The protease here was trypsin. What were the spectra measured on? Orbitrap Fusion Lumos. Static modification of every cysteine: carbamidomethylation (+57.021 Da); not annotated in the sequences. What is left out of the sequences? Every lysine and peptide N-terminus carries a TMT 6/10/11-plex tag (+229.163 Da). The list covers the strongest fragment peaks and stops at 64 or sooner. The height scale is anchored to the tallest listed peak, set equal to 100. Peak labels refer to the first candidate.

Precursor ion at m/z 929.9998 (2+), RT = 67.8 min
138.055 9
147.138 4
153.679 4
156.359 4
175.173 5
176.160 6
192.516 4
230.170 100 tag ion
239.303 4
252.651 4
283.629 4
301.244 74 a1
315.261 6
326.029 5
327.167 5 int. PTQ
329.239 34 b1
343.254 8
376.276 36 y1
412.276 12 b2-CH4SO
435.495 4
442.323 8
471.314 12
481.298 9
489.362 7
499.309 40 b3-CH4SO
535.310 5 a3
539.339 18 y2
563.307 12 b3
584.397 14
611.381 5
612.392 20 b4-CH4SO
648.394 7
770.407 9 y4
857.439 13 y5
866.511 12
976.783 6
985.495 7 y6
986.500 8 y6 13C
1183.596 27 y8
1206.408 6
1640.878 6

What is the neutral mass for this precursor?
It comes to 1857.985 Da, via (m/z − 1.00728) × 2.

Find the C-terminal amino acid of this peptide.
Residue: lysine (K).

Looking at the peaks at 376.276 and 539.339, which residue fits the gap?
A difference of 163.063 is observed; it matches tyrosine (Y), residue mass 163.063.

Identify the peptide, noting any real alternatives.
#1 VM[+15.9949]SLPTQSCAYK (99%)